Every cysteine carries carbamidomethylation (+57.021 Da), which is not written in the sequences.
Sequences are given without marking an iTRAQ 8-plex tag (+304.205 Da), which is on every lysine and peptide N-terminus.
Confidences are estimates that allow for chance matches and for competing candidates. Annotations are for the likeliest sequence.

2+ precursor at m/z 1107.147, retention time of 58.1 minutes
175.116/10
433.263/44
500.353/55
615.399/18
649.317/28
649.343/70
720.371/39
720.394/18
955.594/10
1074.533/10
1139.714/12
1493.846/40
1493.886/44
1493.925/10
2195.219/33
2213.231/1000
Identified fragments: 175.116 is y_1 +R | 500.353 is y_4 +IVL | 955.594 is y_8 | 1139.714 is y_10 +AL | 1493.886 is y_13 +PQE | 433.263 is b_1 +Q | 649.343 is b_3 +TD | 720.394 is b_4 +A | 1074.533 is b_7 +PQE | 2213.231 is precursor
Proposed sequence: QTDAPQEALQVLDIVLR (90%)
Elemental formula: C90[13C]7H165N26[15N]O31 | Calculated monoisotopic mass: 2212.2370 Da | Intensity explained: 88% | Bonds covered: 7 of 16 | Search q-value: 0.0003 | Measured neutral mass: 2212.279 Da

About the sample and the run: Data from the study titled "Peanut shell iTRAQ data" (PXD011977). Derived from Arachis hypogaea. Recorded for this sample: run type: fraction series; material: shell; extract: high-pH reversed-phase peptide fraction; itraq channels: mixed treatment conditions. Cleavage enzyme: trypsin. Run on TripleTOF 5600.